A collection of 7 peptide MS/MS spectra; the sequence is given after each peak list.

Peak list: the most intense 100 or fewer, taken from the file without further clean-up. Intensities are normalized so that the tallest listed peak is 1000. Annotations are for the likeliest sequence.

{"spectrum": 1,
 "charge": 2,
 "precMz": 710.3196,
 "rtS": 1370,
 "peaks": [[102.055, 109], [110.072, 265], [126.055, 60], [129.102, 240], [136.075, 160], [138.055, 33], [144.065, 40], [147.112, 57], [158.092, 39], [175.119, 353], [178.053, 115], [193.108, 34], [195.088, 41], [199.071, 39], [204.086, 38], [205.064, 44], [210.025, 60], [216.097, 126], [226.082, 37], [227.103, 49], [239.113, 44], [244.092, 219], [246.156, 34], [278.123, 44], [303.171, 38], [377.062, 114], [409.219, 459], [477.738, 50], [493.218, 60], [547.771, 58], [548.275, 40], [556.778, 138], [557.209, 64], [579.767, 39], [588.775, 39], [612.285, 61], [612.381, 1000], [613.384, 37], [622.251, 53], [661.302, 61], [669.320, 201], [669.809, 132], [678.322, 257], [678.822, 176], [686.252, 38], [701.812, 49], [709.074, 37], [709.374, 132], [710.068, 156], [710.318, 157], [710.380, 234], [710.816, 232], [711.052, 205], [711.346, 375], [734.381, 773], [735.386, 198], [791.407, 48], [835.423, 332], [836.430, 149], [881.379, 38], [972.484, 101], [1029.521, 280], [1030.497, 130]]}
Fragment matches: 102.055 [immonium E] | 110.072 [immonium H] | 136.075 [immonium Y] | 158.092 [y1-NH3] | 175.119 [y1] | 195.088 [int(GH)] | 205.064 [int(M(+15.99)G)] | 216.097 [a2] | 226.082 [b2-H2O] | 239.113 [int(HT)] | 244.092 [b2] | 246.156 [y2] | 409.219 [y3] | 477.738 [y8-H2O 2+] | 556.778 [y10-CH4SO 2+] | 579.767 [y10-H2O 2+] | 588.775 [y10 2+] | 622.251 [b6-CH4SO] | 678.322 [p-CH4SO 2+] | 678.822 [p-CH4SO 2+ 13C] | 686.252 [b6] | 701.812 [p-NH3 2+] | 710.318 [p 2+] | 710.816 [p 2+ 13C] | 734.381 [y6] | 735.386 [y6 13C] | 835.423 [y7] | 836.430 [y7 13C] | 972.484 [y8] | 1029.521 [y9]
Leading candidate: NEM(+15.99)GHTPLDYAR
Assignment confidence: 99%
Bonds covered: 8 of 11; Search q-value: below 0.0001; Organism: Homo sapiens

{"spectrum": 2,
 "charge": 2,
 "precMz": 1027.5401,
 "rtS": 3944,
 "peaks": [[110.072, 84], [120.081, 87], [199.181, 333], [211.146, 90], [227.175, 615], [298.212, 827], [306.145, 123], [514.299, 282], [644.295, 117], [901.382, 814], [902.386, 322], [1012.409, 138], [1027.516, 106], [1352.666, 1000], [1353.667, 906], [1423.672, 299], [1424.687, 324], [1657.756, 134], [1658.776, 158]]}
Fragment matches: 110.072 [immonium H] | 120.081 [immonium F] | 199.181 [a2] | 211.146 [int(PL)] | 227.175 [b2] | 298.212 [b3] | 306.145 [int(SFA)] | 644.295 [y6] | 901.382 [y8] | 902.386 [y8 13C] | 1012.409 [y9-NH3] | 1352.666 [y12] | 1353.667 [y12 13C]
Leading candidate: ILAVSFAPLIQPC(+57.02)HSESGK
Assignment confidence: 90%
Bonds covered: 5 of 18; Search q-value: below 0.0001; Organism: Homo sapiens

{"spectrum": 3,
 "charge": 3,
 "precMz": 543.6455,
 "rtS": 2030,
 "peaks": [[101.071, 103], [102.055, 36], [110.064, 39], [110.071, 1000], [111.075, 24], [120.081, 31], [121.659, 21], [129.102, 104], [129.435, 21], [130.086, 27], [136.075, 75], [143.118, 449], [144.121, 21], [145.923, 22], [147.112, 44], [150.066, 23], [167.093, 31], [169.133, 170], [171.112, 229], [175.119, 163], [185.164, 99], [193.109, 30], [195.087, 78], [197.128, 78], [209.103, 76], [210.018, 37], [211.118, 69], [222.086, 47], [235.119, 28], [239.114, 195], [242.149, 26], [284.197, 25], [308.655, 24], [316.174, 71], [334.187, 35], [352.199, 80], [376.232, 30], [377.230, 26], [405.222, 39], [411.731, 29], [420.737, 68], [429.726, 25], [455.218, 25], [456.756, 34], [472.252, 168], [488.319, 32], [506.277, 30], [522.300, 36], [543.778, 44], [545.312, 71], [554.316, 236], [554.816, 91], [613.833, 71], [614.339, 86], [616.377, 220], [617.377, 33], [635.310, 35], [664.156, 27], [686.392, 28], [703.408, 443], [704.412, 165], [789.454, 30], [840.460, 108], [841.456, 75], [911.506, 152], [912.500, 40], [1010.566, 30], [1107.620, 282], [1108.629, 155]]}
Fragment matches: 110.071 [immonium H] | 111.075 [immonium H 13C] | 143.118 [a2] | 144.121 [a2 13C] | 169.133 [int(PV-CO)] | 171.112 [b2] | 175.119 [y1] | 197.128 [int(PV)] | 209.103 [int(AH)] | 211.118 [int(TH-CO)] | 235.119 [int(HP)] | 239.114 [int(TH)] | 284.197 [b3] | 334.187 [int(HPV)] | 352.199 [int(LTH)] | 405.222 [int(HPVA)] | 411.731 [y8-H2O 2+] | 420.737 [y8 2+] | 488.319 [y4] | 522.300 [b5] | 545.312 [y11-H2O 2+] | 554.316 [y11 2+] | 554.816 [y11 2+ 13C] | 613.833 [y12-H2O 2+] | 614.339 [y12-NH3 2+] | 616.377 [y6] | 617.377 [y6 13C] | 686.392 [y7-NH3] | 703.408 [y7] | 704.412 [y7 13C] | 789.454 [b8] | 840.460 [y8] | 911.506 [y9] | 1010.566 [y10] | 1107.620 [y11] | 1108.629 [y11 13C]
Leading candidate: GLLTHPVAHSGASILR
Assignment confidence: 99%
Bonds covered: 10 of 15; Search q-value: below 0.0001; Organism: Homo sapiens

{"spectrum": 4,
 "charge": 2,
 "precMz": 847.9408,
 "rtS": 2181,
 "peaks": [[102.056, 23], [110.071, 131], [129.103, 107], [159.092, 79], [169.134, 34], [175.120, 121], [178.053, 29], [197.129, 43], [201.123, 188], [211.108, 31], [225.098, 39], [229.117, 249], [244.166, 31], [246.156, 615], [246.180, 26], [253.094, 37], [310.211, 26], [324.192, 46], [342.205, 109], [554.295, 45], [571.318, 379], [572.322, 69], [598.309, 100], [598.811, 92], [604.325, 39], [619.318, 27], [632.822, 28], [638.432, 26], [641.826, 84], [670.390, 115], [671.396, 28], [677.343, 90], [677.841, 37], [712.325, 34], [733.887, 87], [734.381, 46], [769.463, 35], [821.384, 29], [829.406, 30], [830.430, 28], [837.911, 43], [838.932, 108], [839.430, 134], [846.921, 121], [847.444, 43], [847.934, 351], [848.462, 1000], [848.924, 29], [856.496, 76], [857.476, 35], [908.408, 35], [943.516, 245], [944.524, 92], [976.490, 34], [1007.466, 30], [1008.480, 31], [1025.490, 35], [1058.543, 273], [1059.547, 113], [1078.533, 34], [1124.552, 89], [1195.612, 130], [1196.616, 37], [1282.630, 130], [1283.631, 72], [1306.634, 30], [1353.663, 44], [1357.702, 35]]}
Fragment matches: 102.056 [a1] | 110.071 [immonium H] | 169.134 [int(VP-CO)] | 175.120 [y1] | 197.129 [int(VP)] | 201.123 [a2] | 211.108 [b2-H2O] | 225.098 [int(SH)] | 229.117 [b2] | 246.156 [y2] | 253.094 [int(HD)] | 310.211 [int(VPL)] | 324.192 [b3-H2O] | 342.205 [b3] | 554.295 [y5-NH3] | 571.318 [y5] | 572.322 [y5 13C] | 598.309 [y11 2+] | 598.811 [y11 2+ 13C] | 619.318 [b6-H2O] | 632.822 [y12-H2O 2+] | 641.826 [y12 2+] | 670.390 [y6] | 671.396 [y6 13C] | 677.343 [y13 2+] | 677.841 [y13 2+ 13C] | 733.887 [y14 2+] | 769.463 [y7] | 821.384 [b8-H2O] | 838.932 [p-H2O 2+] | 839.430 [p-NH3 2+] | 856.496 [y8] | 908.408 [b9-H2O] | 943.516 [y9] | 944.524 [y9 13C] | 1007.466 [b10-H2O] | 1025.490 [b10] | 1058.543 [y10] | 1059.547 [y10 13C] | 1124.552 [b11] | 1195.612 [y11] | 1196.616 [y11 13C] | 1282.630 [y12] | 1283.631 [y12 13C] | 1353.663 [y13]
Leading candidate: EVLASHDSSVVPLDAR
Assignment confidence: 99%
Bonds covered: 12 of 15; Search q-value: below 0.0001; Organism: Homo sapiens

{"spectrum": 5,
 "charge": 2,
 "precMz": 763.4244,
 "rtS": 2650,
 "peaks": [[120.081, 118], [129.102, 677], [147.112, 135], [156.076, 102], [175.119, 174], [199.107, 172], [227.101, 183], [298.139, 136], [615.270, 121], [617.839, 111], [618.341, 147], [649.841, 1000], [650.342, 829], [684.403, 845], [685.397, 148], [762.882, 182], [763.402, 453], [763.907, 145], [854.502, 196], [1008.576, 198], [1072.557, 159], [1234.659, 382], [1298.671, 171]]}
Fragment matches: 175.119 [y1] | 199.107 [int(PE-CO)] | 227.101 [int(PE)] | 298.139 [int(PEA)] | 617.839 [y12-CH4SO 2+] | 618.341 [y12-CH4SO 2+ 13C] | 649.841 [y12 2+] | 650.342 [y12 2+ 13C] | 684.403 [y6] | 854.502 [y8] | 1008.576 [y10-CH4SO] | 1298.671 [y12]
Leading candidate: KVPEAM(+15.99)GLPEAVLR
Assignment confidence: 90%
Bonds covered: 4 of 13; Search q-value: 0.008; Organism: Homo sapiens

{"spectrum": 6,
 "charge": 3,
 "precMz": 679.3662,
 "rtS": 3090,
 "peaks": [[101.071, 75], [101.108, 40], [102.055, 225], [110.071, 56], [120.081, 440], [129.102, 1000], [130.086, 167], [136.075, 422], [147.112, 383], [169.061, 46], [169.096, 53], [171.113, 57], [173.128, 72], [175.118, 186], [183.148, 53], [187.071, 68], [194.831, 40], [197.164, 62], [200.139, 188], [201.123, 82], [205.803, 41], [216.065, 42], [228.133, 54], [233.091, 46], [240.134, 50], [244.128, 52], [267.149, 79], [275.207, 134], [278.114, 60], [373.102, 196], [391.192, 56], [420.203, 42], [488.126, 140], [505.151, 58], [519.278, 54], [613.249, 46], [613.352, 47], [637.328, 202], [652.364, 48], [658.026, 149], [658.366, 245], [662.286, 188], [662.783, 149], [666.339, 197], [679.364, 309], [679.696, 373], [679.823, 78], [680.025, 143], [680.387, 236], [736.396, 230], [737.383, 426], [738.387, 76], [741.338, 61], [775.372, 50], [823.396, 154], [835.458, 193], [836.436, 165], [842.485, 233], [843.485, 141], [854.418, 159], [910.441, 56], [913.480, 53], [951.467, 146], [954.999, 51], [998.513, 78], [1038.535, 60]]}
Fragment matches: 101.071 [immonium Q] | 101.108 [a1] | 120.081 [immonium F] | 129.102 [y1-H2O] | 130.086 [y1-NH3] | 136.075 [immonium Y] | 147.112 [y1] | 200.139 [y2-H2O] | 201.123 [y2-NH3] | 637.328 [y6] | 679.364 [p 3+] | 679.696 [p 3+ 13C] | 680.025 [p 3+ 13C2] | 736.396 [y7] | 835.458 [y8] | 836.436 [b14 2+]
Leading candidate: KIYNYLDKYVVGQSFAK
Assignment confidence: 90%
Bonds covered: 5 of 16; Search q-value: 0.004; Organism: Homo sapiens

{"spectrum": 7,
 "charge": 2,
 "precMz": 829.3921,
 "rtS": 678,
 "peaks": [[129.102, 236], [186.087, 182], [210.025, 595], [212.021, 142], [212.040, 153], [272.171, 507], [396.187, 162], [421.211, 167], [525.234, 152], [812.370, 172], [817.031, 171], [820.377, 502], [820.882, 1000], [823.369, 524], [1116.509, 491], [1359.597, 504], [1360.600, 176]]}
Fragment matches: 186.087 [b2] | 272.171 [y2] | 396.187 [b4-NH3] | 525.234 [b5-NH3] | 820.377 [p-H2O 2+] | 820.882 [p-NH3 2+] | 1116.509 [y9] | 1359.597 [y11] | 1360.600 [y11 13C]
Leading candidate: QGINEDQEESQKPR
Assignment confidence: 90%
Bonds covered: 4 of 13; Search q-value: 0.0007; Organism: Homo sapiens

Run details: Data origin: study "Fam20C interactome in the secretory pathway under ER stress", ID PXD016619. Species: Homo sapiens. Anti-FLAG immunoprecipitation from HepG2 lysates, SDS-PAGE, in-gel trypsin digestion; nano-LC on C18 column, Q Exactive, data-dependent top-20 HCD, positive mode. Conditions of this sample: strain: HepG2; material: cells; genotype: FLAG-tagged Fam20C overexpression; extract: anti-FLAG immunoprecipitation, in-gel digest. Peptides were generated by digestion with trypsin. Acquisition details: instrument Q Exactive, fragmentation HCD.